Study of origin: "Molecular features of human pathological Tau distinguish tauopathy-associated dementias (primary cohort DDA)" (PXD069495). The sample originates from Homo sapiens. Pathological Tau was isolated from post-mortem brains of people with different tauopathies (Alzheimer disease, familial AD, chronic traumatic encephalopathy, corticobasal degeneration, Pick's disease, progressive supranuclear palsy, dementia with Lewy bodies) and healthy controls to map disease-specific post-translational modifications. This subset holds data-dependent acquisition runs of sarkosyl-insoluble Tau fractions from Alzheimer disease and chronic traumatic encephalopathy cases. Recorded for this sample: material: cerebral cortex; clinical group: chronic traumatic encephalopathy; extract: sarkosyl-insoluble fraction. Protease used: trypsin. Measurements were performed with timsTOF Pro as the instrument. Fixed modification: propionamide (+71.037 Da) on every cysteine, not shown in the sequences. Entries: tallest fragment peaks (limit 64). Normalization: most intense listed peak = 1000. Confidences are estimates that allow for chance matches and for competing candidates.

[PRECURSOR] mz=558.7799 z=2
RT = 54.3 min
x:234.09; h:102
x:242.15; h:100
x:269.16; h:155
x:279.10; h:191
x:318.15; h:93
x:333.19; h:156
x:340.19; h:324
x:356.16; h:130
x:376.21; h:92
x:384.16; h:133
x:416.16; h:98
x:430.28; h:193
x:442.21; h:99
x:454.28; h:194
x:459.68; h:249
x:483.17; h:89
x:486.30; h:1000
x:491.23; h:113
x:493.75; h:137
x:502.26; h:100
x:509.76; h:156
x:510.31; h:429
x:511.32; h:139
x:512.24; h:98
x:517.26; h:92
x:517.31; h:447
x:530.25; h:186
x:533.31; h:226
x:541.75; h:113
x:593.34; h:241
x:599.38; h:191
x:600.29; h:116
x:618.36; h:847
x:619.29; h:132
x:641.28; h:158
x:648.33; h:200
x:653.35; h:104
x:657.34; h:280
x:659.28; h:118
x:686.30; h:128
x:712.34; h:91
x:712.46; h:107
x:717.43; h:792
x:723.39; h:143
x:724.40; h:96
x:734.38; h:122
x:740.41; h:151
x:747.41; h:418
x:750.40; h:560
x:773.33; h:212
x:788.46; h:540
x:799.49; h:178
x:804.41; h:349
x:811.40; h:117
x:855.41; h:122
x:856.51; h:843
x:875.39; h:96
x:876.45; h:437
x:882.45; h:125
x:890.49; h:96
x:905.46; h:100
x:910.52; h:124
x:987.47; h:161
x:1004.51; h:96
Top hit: NPTFM(+15.99)GLALH
Estimated confidence: 0.90
Modified residues: oxidation on M5
Elemental formula: C50H77N13O14S
Precursor error: +1.7 ppm
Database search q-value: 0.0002
Protein: AP-2 complex subunit alpha-2 (AP2A2, O94973)
Taxon: Homo sapiens
Measured neutral mass: 1115.545 Da
Termini: one end was not made by the enzyme
Stretches of unproven order: N1-P2, G6-L7, L9-H10
Fragment annotation: 269.16 (y2), 340.19 (y3), 442.21 (b4-H2O), 510.31 (y5), 593.34 (y6-CH4SO), 657.34 (y6), 740.41 (y7-CH4SO), 804.41 (y7), 905.46 (y8)